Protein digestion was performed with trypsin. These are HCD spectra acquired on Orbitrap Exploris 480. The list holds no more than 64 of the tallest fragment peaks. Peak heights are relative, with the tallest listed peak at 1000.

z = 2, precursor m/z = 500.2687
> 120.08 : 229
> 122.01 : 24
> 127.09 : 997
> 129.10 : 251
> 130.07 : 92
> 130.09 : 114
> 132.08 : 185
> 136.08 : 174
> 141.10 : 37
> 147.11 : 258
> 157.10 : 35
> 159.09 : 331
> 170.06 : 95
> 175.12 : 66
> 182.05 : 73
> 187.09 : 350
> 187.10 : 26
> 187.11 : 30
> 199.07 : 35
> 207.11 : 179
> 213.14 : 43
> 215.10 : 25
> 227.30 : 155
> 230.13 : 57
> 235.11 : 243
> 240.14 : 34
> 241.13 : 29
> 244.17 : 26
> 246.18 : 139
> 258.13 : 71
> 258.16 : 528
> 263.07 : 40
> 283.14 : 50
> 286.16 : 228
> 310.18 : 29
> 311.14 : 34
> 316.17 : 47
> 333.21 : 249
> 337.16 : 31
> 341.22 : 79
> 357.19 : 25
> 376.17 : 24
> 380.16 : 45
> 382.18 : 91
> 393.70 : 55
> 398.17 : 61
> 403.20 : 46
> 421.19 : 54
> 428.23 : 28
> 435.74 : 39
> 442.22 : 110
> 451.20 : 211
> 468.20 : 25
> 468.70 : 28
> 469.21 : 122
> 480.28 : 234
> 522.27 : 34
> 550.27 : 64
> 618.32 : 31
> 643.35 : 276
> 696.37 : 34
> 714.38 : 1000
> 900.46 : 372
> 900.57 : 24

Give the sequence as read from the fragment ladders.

Since the precursor at m/z 500.2687 has charge 2+, its neutral mass is 998.523 Da.

y ladder, read from the C-terminal end, beginning with water plus a proton (19.018):
y1 147.11: +128.09 = K
y2 246.18: +99.07 = V
y3 333.21: +87.03 = S
y4 480.28: +147.07 = F
y5 643.35: +163.07 = Y
y6 714.38: +71.03 = A
y7 900.46: +186.08 = W
Delta (MH+ - last y): 99.07 = V

b ladder, read from the N-terminal end, beginning with a proton (1.007):
b2 286.16: +285.15 = a mass that would fit E + R, or V + W
b3 357.19: +71.03 = A

Record: peptide VWAYFSVK, matched; mass 998.523 Da, calculated.

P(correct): 0.99
Marked peaks: Imm-F at 120.08, y1-H2O at 129.10, y1-NH3 at 130.09, Imm-Y at 136.08, y1 at 147.11, Imm-W at 159.09, int(SV) at 187.11, int(AY-CO) at 207.11, int(WA-CO) at 230.13, int(AY) at 235.11, y2 at 246.18, int(WA) at 258.13, a2 at 258.16, int(YF-CO) at 283.14, b2 at 286.16, int(YF) at 311.14, y3 at 333.21, b3 at 357.19, int(YFS-H2O) at 380.16, int(AYF) at 382.18, int(YFS) at 398.17, int(WAY) at 421.19, y7-NH3^2+ at 442.22, int(AYFS) at 469.21, y4 at 480.28, y5 at 643.35, y6-H2O at 696.37, y6 at 714.38, y7 at 900.46